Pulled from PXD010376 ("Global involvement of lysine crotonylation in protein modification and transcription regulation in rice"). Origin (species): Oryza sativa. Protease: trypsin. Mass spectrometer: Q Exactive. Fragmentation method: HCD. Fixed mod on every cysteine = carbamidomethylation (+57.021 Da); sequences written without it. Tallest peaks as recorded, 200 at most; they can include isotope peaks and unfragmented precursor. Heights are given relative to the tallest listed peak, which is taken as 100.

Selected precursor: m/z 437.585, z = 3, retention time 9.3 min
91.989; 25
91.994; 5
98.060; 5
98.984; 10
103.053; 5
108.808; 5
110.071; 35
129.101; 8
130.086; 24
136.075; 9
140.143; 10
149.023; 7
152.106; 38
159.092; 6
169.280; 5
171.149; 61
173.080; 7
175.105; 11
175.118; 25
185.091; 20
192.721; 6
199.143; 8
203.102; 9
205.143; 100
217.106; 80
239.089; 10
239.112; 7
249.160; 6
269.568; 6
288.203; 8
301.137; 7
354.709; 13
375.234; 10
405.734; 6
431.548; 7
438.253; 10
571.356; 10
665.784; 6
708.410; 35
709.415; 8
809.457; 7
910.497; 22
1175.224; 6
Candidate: VVTTTTHK[Crotonyl]SLR
Conf.: 0.90
Explained intensity: 34% | Neutral mass: 1309.733 Da | Order not shown by the fragments: none
Marked peaks:
mz,ion
110.07,imm. H
171.15,a2
175.12,y1
199.14,b2
288.20,y2
354.71,y5(2+)
375.23,y3
571.36,y4
708.41,y5
709.42,y5 iso1
809.46,y6
910.50,y7